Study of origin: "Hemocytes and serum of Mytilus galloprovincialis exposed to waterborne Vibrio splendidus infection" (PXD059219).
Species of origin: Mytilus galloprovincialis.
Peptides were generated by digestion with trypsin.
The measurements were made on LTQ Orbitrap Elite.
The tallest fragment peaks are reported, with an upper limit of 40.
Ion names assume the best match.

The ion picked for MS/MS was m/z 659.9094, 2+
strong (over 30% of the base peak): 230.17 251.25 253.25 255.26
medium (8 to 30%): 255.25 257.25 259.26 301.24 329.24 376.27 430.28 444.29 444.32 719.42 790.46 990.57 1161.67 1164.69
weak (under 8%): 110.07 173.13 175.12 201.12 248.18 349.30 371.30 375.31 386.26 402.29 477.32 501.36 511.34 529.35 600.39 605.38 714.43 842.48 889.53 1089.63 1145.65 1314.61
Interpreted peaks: 376.27 = y1, 477.32 = y2, 605.38 = y3, 719.42 = y4, 790.46 = y5, 889.53 = y6, 990.57 = y7, 329.24 = b1, 430.28 = b2, 529.35 = b3, 600.39 = b4, 714.43 = b5, 842.48 = b6, 511.34 = b3-H2O, 301.24 = a1, 402.29 = a2, 501.36 = a3, 230.17 = intact tag
Sequence: (+229.16)-VTVANQTK(+229.16) (confidence 0.99)
Modifications: a TMT 6/10/11-plex tag on the N-terminus and a TMT 6/10/11-plex tag on K8
Mass error: +1.6 ppm
Bonds covered: 7 of 7
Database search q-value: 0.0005
From protein: C2 domain-containing protein (MGAL_10B020793, A0A8B6DMF0)
Residues: 235-242
Organism: Mytilus galloprovincialis
Precursor neutral mass: 1317.804 Da
Order taken from the database: none